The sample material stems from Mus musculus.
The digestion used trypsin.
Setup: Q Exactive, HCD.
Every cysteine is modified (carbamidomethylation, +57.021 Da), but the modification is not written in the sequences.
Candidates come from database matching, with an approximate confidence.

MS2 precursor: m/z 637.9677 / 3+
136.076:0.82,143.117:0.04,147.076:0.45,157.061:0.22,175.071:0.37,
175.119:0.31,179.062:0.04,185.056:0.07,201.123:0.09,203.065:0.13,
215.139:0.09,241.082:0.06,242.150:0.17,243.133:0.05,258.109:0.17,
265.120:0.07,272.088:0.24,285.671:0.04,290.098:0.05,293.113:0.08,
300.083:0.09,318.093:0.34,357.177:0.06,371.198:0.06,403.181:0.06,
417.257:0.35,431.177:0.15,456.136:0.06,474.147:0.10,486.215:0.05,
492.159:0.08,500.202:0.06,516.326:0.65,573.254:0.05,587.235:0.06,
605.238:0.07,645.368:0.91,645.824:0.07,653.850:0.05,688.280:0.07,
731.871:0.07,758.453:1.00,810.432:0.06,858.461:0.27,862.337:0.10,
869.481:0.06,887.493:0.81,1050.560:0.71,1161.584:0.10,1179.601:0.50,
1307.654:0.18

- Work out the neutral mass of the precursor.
  1910.881 Da, which is the difference m/z − 1.00728 multiplied by 3.

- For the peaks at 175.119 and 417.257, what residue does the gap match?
  The spacing comes out at 242.138. That corresponds to lysine (K) with a diglycine remnant of ubiquitin, residue mass 242.138.

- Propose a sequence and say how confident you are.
  SSDSDLQEYELEVK[+114.0429]R - confident

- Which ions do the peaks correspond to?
  imm(Y) 136.076, a2 147.076, b2-H2O 157.061, b2 175.071, y1 175.119, int(SD-H2O) 185.056, int(SD) 203.065, int(EL-CO) 215.139, int(LQ) 242.150, int(EL) 243.133, int(QE) 258.109, int(EY-CO) 265.120, b3-H2O 272.088, b3 290.098, int(EY) 293.113, int(DSD-H2O) 300.083, int(DSD) 318.093, int(DLQ) 357.177, y2 417.257, int(DSDL) 431.177, b5-H2O 474.147, b5 492.159, y3 516.326, b6-H2O 587.235, b6 605.238, y4 645.368, y9-NH3²⁺ 645.824, y5 758.453, b8 862.337, y6-H2O 869.481, y6 887.493, y7 1050.560, y8-H2O 1161.584, y8 1179.601, y9 1307.654

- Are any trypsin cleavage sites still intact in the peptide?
  No missed sites.

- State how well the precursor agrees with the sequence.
  Error in ppm: -2.3 (calculated m/z 637.9692).